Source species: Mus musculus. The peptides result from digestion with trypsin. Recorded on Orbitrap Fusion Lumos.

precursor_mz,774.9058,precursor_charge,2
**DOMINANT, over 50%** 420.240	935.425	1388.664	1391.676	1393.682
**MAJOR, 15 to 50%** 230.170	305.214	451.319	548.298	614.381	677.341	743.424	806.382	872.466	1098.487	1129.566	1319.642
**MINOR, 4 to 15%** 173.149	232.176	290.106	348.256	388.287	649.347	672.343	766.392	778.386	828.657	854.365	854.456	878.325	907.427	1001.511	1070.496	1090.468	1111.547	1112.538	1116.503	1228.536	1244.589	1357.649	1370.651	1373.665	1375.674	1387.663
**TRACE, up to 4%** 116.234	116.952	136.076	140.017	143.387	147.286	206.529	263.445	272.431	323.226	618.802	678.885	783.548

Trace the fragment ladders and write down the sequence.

A neutral mass of 1547.797 Da follows from the precursor at m/z 774.9058 with charge 2+.

y series, read from the C-terminus, starting from water plus a proton (19.018):
y1 451.319: +432.301 = K(+304.21)
y2 614.381: +163.062 = Y
y3 743.424: +129.043 = E
y4 872.466: +129.042 = E
y5 1001.511: +129.045 = E
y6 1129.566: +128.055 = Q
The gap from the last y ion to the whole peptide (MH+) is 419.24, which corresponds to D with the terminal +304.21

From a start of one proton (1.007), the b ions read from the N-terminal end:
b1 420.240: +419.233 = D with the terminal +304.21
b2 548.298: +128.058 = Q
b3 677.341: +129.043 = E
b4 806.382: +129.041 = E
b5 935.425: +129.043 = E
b6 1098.487: +163.062 = Y
From the last b ion to the whole peptide (MH+, less water): 432.31 = K(+304.21)

For the matched peptide, [TMTpro]-DQEEEYK[TMTpro], the calculated mass is 1547.796 Da.

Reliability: confident, 99%
Peak assignments: {"935.425": "b5", "420.240": "b1", "451.319": "y1", "614.381": "y2", "806.382": "b4", "1098.487": "b6", "743.424": "y3", "305.214": "intact tag", "677.341": "b3", "1129.566": "y6", "872.466": "y4", "548.298": "b2", "907.427": "a5", "1112.538": "y6-NH3", "1001.511": "y5", "778.386": "a4", "1070.496": "a6", "649.347": "a3", "766.392": "precursor-NH3²⁺", "854.456": "y4-H2O", "1111.547": "y6-H2O", "136.076": "imm. Y"}